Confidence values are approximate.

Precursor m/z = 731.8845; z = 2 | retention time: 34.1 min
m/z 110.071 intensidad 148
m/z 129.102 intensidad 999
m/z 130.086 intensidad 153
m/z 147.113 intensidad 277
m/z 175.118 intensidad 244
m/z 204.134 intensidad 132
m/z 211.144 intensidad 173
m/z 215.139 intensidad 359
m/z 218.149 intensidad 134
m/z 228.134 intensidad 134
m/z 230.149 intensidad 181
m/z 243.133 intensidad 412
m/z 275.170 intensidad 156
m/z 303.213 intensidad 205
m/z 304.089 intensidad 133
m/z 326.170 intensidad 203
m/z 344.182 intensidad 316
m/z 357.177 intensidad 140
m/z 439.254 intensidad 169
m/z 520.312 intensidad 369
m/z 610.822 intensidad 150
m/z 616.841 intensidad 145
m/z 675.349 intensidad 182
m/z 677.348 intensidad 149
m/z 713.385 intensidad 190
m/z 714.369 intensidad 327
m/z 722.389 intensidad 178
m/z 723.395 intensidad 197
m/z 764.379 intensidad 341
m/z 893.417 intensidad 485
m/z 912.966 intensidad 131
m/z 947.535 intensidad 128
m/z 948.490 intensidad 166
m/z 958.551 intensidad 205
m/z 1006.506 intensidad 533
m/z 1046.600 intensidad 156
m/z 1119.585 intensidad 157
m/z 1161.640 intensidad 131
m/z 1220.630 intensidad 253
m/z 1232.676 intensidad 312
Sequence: LETLLESSEEGKK - 99%
Precursor mass error: -1.2 ppm; Measured neutral mass: 1461.754 Da
Fragment matches:
| m/z | ion |
|---|---|
| 129.102 | y(1)-H2O |
| 130.086 | y(1)-NH3 |
| 147.113 | y(1) |
| 215.139 | a(2) |
| 243.133 | b(2) |
| 326.170 | b(3)-H2O |
| 344.182 | b(3) |
| 439.254 | b(4)-H2O |
| 610.822 | y(11) 2+ |
| 675.349 | y(12) 2+ |
| 677.348 | y(6) |
| 764.379 | y(7) |
| 893.417 | y(8) |
| 1006.506 | y(9) |
| 1119.585 | y(10) |
| 1220.630 | y(11) |

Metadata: The sample was taken from Maribacter sp. MAR_2009_72. Sample details: strain: MAR_2009_72 (DSM 29384); material: cells; medium: HaHa_100V with 0.3 g/L casamino acids; treatment: galactose; dose: 2 g/L; time: harvest at OD600 0.25. Digestion enzyme: trypsin. Precursors were fragmented using HCD; instrument: Q Exactive HF.